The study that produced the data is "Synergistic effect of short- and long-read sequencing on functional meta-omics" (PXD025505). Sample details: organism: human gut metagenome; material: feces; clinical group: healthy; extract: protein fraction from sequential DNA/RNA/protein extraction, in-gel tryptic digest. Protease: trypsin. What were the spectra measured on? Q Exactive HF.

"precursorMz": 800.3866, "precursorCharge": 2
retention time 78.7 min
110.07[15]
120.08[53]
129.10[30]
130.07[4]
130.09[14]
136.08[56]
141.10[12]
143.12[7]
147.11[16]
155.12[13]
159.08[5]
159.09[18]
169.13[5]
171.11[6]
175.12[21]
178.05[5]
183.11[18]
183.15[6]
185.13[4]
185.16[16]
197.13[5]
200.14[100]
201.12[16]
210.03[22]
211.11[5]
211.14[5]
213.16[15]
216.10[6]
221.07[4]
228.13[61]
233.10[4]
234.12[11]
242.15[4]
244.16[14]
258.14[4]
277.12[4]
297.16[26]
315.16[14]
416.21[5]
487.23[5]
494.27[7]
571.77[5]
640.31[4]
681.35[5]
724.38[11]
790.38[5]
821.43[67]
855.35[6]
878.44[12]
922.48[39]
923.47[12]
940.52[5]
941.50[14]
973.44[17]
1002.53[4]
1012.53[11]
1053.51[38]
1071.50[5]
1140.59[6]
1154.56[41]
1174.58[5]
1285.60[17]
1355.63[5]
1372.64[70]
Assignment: NISMTMTPMVFTAR
Est. probability: 0.99
Modified residues: none
Formula: C68H114N18O20S3
Calculated monoisotopic mass: 1598.7619 Da
Matched intensity: 58%
Bonds covered: 9 of 13
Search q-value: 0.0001
Order not shown by the fragments: N1-I2, M9-V10, F11-A13
Fragment annotation: 120.08 Imm-F, 175.12 y1, 183.11 internal-IS-H2O, 200.14 a2, 201.12 internal-IS, 211.11 b2-NH3, 228.13 b2, 233.10 internal-MT, 297.16 b3-H2O, 315.16 b3, 494.27 y4, 724.38 y6, 821.43 y7, 922.48 y8, 1053.51 y9, 1154.56 y10, 1285.60 y11, 1355.63 y12-NH3, 1372.64 y12